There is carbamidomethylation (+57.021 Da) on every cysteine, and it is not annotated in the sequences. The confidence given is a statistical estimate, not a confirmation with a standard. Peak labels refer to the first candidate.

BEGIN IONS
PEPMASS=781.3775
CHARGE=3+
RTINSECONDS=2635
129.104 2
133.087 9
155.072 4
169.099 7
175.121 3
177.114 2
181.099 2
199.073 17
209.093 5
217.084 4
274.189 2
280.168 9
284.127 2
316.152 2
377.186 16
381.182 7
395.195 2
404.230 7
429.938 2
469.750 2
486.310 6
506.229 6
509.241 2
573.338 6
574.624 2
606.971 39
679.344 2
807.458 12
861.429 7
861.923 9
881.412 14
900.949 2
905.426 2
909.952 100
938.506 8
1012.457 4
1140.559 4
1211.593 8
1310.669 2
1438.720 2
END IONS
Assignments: 169.099 [int. PA]; 175.121 [y_1]; 181.099 [a_2]; 199.073 [int. SE-H2O]; 209.093 [b_2]; 217.084 [int. SE]; 280.168 [a_3]; 284.127 [int. PAD]; 316.152 [int. VSE]; 377.186 [b_4-H2O]; 381.182 [int. PPAD]; 395.195 [b_4]; 404.230 [y_7++]; 469.750 [y_8++]; 486.310 [y_4]; 506.229 [b_5-H2O]; 509.241 [int. PPADQ]; 573.338 [y_5]; 807.458 [y_7]; 861.429 [y_16++]; 900.949 [y_17-H2O++]; 909.952 [y_17++]; 938.506 [y_8]; 1140.559 [y_10]; 1211.593 [y_11]; 1310.669 [y_12]; 1438.720 [y_13]
Potential peptides:
1) (-17.03)-QPVSEPPADQVASDMPHSPTLR, probability 99%
Modifications: cyclisation to pyroglutamate on the N-terminus
Chemical formula: C100H156N28O35S
Monoisotopic mass: 2341.1009 Da
Mass error: +4.2 ppm
Cleavages seen: 13 of 21
Protein's organism: Homo sapiens
Observed mass: 2341.111 Da
Stretches of unproven order: Q1-P2, V3-S4, P7-D9, S13-D14, P16-H17, P19-L21

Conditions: Source species: Homo sapiens. The protease used was trypsin. Fragmentation used: HCD.